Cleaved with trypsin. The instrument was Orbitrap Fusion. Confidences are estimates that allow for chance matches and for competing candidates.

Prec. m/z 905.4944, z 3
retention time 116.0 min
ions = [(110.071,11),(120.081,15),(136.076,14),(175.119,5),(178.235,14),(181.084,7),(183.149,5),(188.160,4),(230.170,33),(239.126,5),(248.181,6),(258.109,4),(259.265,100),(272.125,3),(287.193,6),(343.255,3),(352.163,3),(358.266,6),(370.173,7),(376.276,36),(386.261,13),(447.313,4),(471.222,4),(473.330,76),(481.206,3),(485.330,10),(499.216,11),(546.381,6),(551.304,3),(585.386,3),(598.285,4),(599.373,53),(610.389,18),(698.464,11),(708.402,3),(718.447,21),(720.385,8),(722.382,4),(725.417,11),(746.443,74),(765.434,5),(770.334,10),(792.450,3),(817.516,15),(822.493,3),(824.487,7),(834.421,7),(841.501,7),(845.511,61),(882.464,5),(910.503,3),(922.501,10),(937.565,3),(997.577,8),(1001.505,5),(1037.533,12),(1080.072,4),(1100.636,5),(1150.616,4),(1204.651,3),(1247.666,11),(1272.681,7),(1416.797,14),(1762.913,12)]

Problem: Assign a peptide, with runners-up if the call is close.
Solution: [TMT6plex]-GVVNFVPGSGAEVGDYLVDHPK[TMT6plex]
Estimated confidence: 0.99

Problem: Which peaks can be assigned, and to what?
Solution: 110.071 (imm(H)); 120.081 (imm(F)); 136.076 (imm(Y)); 230.170 (tag ion); 258.109 (int. GAE); 272.125 (int. VGD); 287.193 (b1); 352.163 (int. VDH); 358.266 (a2); 370.173 (int. PGSGA); 376.276 (y1); 386.261 (b2); 473.330 (y2); 485.330 (b3); 499.216 (int. PGSGAE); 599.373 (b4); 610.389 (y3); 718.447 (a5); 725.417 (y4); 746.443 (b5); 817.516 (a6); 824.487 (y5); 845.511 (b6); 937.565 (y6); 1100.636 (y7); 1272.681 (y9)

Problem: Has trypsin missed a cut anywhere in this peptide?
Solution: No site was missed.

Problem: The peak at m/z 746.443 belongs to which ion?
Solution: The peak at m/z 746.443 belongs to b5, i.e. the first 5 residues (GVVNF), charge 1+.

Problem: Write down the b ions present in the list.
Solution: b1, b2, b3, b4, b5 and b6.

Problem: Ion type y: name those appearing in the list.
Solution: y1, y2, y3, y4, y5, y6, y7 and y9.